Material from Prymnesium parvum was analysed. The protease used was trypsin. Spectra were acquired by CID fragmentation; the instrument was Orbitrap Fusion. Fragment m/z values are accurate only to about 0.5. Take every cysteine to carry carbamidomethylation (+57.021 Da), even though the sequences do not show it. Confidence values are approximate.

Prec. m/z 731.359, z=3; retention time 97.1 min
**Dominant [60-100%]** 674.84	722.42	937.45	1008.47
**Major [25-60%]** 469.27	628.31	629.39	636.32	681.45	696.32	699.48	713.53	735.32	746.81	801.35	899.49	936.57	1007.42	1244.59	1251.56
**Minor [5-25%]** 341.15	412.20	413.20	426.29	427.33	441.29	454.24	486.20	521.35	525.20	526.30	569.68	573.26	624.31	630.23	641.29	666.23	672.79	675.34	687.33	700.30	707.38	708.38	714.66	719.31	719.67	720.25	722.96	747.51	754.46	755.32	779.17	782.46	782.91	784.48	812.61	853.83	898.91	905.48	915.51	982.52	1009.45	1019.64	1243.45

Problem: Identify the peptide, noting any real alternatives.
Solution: LASDVGSGNPQFNGLVDCLTK
Confidence: very high, 99%
Could also be: none

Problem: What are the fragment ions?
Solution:
m/z 521.35: y(4)
m/z 636.32: y(5)
m/z 735.32: y(6)
m/z 905.48: y(8)
m/z 1019.64: y(9)
m/z 696.32: y(12)++
m/z 853.83: y(16)++
m/z 486.20: b(5)
m/z 687.33: b(8)
m/z 801.35: b(9)
m/z 672.79: b(14)++
m/z 779.17: b(16)++
m/z 525.20: b(6)-H2O

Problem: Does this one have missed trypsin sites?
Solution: Zero missed sites.

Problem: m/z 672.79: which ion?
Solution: m/z 672.79 represents b(14)++, namely the first 14 residues (LASDVGSGNPQFNG), charge 2+.